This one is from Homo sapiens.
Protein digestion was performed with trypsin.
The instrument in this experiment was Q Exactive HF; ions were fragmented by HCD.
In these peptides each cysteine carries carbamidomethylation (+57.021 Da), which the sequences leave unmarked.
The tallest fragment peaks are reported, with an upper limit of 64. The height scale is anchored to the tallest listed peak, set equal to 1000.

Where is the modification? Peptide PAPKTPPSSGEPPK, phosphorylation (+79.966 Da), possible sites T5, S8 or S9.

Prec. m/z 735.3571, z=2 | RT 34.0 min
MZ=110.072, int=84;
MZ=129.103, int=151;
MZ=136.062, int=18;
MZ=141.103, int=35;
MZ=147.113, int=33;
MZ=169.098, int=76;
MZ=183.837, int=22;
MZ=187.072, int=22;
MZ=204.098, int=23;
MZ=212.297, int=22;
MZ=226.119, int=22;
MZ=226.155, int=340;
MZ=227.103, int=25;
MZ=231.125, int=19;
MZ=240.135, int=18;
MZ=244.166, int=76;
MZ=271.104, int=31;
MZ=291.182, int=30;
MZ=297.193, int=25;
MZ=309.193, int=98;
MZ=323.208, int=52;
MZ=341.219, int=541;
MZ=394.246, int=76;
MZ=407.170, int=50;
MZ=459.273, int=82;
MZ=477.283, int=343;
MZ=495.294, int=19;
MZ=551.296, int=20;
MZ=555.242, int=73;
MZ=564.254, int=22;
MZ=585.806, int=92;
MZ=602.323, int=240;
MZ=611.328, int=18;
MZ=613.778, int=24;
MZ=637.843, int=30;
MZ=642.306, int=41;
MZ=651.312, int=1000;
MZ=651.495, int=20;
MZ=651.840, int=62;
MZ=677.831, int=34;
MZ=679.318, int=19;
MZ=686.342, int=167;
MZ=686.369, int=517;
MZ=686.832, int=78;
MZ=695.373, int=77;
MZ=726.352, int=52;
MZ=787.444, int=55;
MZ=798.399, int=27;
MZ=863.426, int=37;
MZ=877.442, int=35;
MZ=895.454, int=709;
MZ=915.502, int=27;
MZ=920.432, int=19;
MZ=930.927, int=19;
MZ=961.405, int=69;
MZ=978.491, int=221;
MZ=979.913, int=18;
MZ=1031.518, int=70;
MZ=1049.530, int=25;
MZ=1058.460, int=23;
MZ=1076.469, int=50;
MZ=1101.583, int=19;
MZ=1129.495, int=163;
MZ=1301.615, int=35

Localization to T5 is in line with y8 at 798.399 and y9 at 895.454; localization to S8 is not. When tested against y8 at 798.399 and y9 at 895.454, the placement at T5 holds and the placement at S9 does not. T5 is the modified position, so the peptide reads PAPKT[+79.9663]PPSSGEPPK.

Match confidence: 99%
What each peak is: y1-H2O 129.103 | a2 141.103 | y1 147.113 | b2 169.098 | internal GE 187.072 | y2-H2O 226.155 | internal EP 227.103 | y2 244.166 | internal APK 297.193 | y3-H2O 323.208 | y3 341.219 | b4 394.246 | internal PKT[+79.9663] 407.170 | b5-H3PO4 477.283 | internal PPSSGE 555.242 | y12-H3PO4^2 602.323 | b12^2 613.778 | y13-H3PO4^2 637.843 | y12-H2O^2 642.306 | y12^2 651.312 | y13-H2O^2 677.831 | precursor-H3PO4^2 686.369 | y13^2 686.832 | precursor-H2O^2 726.352 | y8 798.399 | y9-H2O 877.442 | y9 895.454 | y10-H3PO4 978.491 | b11-H3PO4 1031.518 | y10-H2O 1058.460 | y10 1076.469 | b11 1129.495 | y12 1301.615